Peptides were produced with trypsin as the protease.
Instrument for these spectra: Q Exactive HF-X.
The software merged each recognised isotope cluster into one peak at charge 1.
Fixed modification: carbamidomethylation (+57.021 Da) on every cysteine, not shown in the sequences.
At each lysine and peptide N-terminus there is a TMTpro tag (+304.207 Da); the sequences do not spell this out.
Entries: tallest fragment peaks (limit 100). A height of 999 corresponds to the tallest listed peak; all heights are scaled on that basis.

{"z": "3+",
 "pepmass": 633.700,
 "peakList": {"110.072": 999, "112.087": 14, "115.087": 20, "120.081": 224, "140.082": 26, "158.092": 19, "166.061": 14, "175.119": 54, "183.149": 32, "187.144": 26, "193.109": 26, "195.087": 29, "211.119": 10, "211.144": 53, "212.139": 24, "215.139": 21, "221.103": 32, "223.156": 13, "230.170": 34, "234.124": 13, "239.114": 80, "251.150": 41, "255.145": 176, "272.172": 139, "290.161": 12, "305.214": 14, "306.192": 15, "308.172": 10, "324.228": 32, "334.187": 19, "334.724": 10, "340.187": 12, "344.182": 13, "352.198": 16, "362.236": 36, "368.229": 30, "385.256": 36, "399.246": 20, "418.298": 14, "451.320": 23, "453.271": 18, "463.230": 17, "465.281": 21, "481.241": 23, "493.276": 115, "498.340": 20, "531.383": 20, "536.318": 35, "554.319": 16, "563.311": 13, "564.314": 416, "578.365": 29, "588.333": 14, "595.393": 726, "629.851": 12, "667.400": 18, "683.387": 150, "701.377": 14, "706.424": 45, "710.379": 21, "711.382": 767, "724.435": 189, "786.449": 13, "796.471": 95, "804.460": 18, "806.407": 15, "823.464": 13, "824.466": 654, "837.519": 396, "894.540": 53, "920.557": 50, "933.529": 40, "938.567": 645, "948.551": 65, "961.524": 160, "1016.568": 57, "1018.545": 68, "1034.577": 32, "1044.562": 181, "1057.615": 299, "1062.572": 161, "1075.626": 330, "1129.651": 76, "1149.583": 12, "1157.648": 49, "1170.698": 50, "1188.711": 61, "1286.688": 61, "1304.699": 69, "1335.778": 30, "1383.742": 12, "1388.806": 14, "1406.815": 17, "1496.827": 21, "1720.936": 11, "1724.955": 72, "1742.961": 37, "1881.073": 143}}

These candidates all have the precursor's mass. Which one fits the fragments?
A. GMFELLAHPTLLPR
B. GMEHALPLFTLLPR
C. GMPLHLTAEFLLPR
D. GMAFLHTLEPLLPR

D
For the b and y ions, the match counts are 9 for A, 9 for B, 9 for C and 22 for D.

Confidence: very strong
What each peak is:
175.12 y1+
272.17 y2+
385.26 y3+
498.34 y4+
595.39 y5+
724.44 y6+
837.52 y7+
938.57 y8+
1075.63 y9+
1188.71 y10+
1335.78 y11+
1406.82 y12+
362.24 b1+
493.28 b2+
564.31 b3+
711.38 b4+
824.47 b5+
961.52 b6+
1062.57 b7+
588.33 b8++
1304.70 b9+
701.38 b10++
158.09 y1-NH3+
255.15 y2-NH3+
368.23 y3-NH3+
578.37 y5-NH3+
706.42 y6-H2O+
920.56 y8-H2O+
1057.62 y9-H2O+
1170.70 y10-H2O+
1388.81 y12-H2O+
1044.56 b7-H2O+
1157.65 b8-H2O+
1286.69 b9-H2O+
1383.74 b10-H2O+
1496.83 b11-H2O+
465.28 a2+
536.32 a3+
683.39 a4+
796.47 a5+
933.53 a6+
1034.58 a7+
183.15 int. PL-CO
187.14 int. TL-CO
211.12 int. HT-CO
211.14 int. PL
215.14 int. TL
221.10 int. HT-H2O
223.16 int. LH-CO
239.11 int. HT
251.15 int. LH
324.23 int. PLL
334.19 int. LHT-H2O
340.19 int. LEP
344.18 int. TLE
352.20 int. LHT
453.27 int. LEPL
481.24 int. HTLE
110.07 imm H
112.09 imm R-NH3
120.08 imm F
305.21 whole tag